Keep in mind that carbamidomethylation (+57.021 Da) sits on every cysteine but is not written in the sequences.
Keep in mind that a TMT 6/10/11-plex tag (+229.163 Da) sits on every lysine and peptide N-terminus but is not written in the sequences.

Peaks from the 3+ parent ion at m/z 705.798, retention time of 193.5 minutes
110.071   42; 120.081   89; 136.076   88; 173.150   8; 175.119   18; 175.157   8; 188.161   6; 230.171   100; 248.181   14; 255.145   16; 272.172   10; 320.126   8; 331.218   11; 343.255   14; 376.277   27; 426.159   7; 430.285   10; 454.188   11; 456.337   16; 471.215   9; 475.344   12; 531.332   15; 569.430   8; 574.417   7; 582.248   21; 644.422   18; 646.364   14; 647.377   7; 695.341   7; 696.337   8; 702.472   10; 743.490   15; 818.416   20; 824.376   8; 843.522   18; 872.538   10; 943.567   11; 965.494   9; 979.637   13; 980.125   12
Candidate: TVTLVEAIKQVVK, 99%
Formula: C89[13C]12H178N19[15N]3O25; Calculated monoisotopic mass: 2114.3647 Da; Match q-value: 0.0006; From protein: Putative helicase MOV-10 (Mov10, P23249); Protein positions: 532-544; Organism: Mus musculus; Order not fixed by the main ion series: I8-K9
Ion assignments:
376.277	y(1)
475.344	y(2)
574.417	y(3)
702.472	y(4)
331.218	b(1)
430.285	b(2)
531.332	b(3)
644.422	b(4)
743.490	b(5)
872.538	b(6)
943.567	b(7)
230.171	cleaved tag

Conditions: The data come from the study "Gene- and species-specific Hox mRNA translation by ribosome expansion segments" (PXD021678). The sample analysed here came from Mus musculus. Sample conditions: strain: C3H/10T1/2; material: cell lysate; extract: 4xS1m aptamer RNA pulldown, RNase A eluate. Enzyme: trypsin. Acquisition details: instrument LTQ Orbitrap Elite, fragmentation HCD.